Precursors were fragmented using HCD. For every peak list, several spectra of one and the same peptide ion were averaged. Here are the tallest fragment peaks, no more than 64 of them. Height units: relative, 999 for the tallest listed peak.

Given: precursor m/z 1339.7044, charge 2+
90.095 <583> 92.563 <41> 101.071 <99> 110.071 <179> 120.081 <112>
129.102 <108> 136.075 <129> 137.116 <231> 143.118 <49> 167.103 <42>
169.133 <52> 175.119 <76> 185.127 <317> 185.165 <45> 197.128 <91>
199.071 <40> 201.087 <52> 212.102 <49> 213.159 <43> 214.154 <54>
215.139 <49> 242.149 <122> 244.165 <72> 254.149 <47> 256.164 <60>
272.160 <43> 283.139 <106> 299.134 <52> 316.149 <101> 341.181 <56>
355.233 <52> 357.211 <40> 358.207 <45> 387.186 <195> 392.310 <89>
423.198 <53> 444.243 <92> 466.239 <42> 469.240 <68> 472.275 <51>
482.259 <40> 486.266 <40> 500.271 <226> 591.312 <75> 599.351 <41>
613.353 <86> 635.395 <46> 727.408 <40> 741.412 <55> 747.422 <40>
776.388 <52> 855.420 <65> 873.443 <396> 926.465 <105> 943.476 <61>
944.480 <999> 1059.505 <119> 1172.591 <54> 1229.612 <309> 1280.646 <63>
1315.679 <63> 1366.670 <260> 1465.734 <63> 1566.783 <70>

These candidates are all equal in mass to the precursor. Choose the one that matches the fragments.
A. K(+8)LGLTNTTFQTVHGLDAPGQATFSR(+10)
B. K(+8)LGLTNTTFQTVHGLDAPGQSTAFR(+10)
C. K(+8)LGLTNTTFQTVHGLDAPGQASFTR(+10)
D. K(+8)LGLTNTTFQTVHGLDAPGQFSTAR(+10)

Candidate D. Match counts for b and y ions: 13 for A, 12 for B, 12 for C and 15 for D.

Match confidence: very strong, 99%
Ions assigned: [(185.127, "y1 +R(+10)"), (256.164, "y2 +A"), (357.211, "y3 +T"), (444.243, "y4 +S"), (591.312, "y5 +F"), (776.388, "y7 +GQ"), (873.443, "y8 +P"), (944.480, "y9 +A"), (1059.505, "y10 +D"), (1172.591, "y11 +L"), (1229.612, "y12 +G"), (1366.670, "y13 +H"), (1465.734, "y14 +V"), (1566.783, "y15 +T"), (635.395, "b6"), (926.465, "y9-H2O"), (197.128, "internal LT-H2O"), (215.139, "internal LT"), (254.149, "internal GLT-H2O"), (272.160, "internal GLT"), (283.139, "internal PGQ"), (423.198, "internal HGLD"), (466.239, "internal QTVH"), (101.071, "imm(Q)"), (110.071, "imm(H)"), (120.081, "imm(F)")]